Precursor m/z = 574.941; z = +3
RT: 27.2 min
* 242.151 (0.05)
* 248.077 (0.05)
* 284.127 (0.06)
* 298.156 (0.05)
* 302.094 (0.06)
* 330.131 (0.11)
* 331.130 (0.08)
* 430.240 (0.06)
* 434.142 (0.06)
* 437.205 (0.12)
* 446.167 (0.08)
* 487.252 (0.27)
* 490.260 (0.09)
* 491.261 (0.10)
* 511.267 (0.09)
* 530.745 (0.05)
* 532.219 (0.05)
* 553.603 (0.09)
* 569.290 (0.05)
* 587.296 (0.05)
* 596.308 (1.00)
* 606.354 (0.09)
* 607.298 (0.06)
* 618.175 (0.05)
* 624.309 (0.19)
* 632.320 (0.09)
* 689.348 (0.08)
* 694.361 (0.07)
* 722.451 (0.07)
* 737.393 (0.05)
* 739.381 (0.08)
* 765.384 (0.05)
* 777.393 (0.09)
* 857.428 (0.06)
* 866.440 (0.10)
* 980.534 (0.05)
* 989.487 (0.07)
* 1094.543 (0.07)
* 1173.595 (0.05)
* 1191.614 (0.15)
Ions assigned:
| m/z | ion |
|---|---|
| 284.127 | internal DAP |
| 330.131 | internal DVD |
| 487.252 | y5 |
| 490.260 | y9++ |
| 587.296 | y11-H2O++ |
| 596.308 | y11++ |
| 624.309 | y6 |
| 689.348 | y13++ |
| 737.393 | y7 |
| 866.440 | y8 |
| 1094.543 | y10 |
| 1173.595 | y11-H2O |
| 1191.614 | y11 |
Match: MDVDAPDIEIHGPEGK
Certainty: 99%
Modifications: none
Calculated monoisotopic mass: 1721.7931 Da
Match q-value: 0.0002
Observed mass: 1721.801 Da
Residues whose order the peaks leave open: M1-V3, D4-A5, G12-K16

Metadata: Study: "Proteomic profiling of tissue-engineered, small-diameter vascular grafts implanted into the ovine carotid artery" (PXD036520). The sample material stems from Ovis aries. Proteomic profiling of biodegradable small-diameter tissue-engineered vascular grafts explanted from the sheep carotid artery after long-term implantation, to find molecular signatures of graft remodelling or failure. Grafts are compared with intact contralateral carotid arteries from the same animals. For digestion, trypsin was used. The experiment used timsTOF Pro as its mass spectrometer.